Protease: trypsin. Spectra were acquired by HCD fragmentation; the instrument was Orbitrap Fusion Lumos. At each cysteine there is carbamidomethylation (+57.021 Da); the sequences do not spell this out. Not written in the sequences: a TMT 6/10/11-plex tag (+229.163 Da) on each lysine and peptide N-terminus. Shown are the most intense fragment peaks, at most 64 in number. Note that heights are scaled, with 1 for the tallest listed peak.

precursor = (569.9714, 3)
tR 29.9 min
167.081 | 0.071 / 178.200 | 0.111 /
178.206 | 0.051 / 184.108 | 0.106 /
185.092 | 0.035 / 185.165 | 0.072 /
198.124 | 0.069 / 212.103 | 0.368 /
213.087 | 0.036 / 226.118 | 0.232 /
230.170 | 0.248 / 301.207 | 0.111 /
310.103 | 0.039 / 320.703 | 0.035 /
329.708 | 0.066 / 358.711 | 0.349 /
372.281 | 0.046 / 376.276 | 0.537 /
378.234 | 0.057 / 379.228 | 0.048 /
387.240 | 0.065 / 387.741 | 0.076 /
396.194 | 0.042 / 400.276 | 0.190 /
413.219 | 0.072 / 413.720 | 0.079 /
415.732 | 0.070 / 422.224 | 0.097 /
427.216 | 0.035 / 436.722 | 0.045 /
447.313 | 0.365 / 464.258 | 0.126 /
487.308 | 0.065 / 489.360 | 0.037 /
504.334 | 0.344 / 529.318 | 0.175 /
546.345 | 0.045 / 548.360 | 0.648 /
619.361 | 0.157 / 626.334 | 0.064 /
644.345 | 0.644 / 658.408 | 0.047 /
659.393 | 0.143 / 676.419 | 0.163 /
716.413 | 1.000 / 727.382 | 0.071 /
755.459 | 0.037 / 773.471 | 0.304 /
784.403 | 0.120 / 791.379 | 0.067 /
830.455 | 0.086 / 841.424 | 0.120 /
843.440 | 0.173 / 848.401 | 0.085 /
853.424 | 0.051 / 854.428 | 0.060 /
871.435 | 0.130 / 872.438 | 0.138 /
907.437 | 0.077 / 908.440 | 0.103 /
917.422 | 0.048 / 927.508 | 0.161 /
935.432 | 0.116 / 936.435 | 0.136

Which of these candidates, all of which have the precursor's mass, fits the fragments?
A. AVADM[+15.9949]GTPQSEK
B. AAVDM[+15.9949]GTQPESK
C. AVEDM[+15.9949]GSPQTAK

C, peptide AVEDM[+15.9949]GSPQTAK. b and y ions matched to peaks: 3 for A, 2 for B and 13 for C.

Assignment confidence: 0.99
Explained peaks:
167.08 → internal SP-18
185.09 → internal SP
198.12 → internal PQ-28
226.12 → internal PQ
230.17 → intact tag
301.21 → b1
329.71 → y4-18^2
372.28 → a2
376.28 → y1
378.23 → y5-18^2
387.24 → y5^2
400.28 → b2
447.31 → y2
529.32 → b3
548.36 → y3
626.33 → b4-18
644.35 → b4
658.41 → y4-18
659.39 → y4-17
676.42 → y4
727.38 → b5-64
755.46 → y5-18
773.47 → y5
784.40 → b6-64
791.38 → b5
848.40 → b6
871.44 → b7-64
872.44 → b7-64 13C
907.44 → a7
917.42 → b7-18
935.43 → b7
936.44 → b7 13C